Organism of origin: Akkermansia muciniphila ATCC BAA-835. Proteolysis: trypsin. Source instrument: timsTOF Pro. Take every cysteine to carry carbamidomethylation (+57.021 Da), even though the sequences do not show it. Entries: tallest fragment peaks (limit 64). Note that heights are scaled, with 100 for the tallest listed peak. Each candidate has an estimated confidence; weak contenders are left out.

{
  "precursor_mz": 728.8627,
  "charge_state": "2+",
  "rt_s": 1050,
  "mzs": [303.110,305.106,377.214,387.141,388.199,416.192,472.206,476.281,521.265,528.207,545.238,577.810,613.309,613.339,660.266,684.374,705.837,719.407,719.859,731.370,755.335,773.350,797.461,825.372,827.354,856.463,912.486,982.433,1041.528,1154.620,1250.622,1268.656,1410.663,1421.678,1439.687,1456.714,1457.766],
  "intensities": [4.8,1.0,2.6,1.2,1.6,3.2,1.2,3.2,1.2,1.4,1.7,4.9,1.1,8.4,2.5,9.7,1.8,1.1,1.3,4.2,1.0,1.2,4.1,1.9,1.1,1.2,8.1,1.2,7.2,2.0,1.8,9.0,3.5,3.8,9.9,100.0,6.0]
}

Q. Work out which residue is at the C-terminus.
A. That is arginine (R).

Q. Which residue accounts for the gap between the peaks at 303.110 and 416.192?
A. It works out to 113.082, which fits leucine or isoleucine (L/I) (residue mass 113.084).

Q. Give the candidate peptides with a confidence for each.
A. GMNLEDLAHVTTR
Probability: 99%
Competing matches: none found

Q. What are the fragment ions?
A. 303.11 (b3+) | 377.21 (y3+) | 388.20 (a4+) | 416.19 (b4+) | 476.28 (y4+) | 521.27 (y9++) | 528.21 (b5-NH3+) | 545.24 (b5+) | 577.81 (y10++) | 613.34 (y5+) | 660.27 (b6+) | 684.37 (y6+) | 719.86 (precursor-H2O++) | 755.34 (b7-H2O+) | 773.35 (b7+) | 797.46 (y7+) | 827.35 (b8-NH3+) | 912.49 (y8+) | 1041.53 (y9+) | 1154.62 (y10+) | 1268.66 (y11+) | 1456.71 (precursor+)

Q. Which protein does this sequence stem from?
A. TatD-related deoxyribonuclease (Amuc_0822, B2UQC0), residues 248 to 260.

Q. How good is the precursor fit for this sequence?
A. The theoretical m/z is 728.8643, which gives an error of -2.2 ppm.

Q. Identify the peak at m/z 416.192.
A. That peak, m/z 416.192, is b4+: the first 4 residues (GMNL), charge 1+.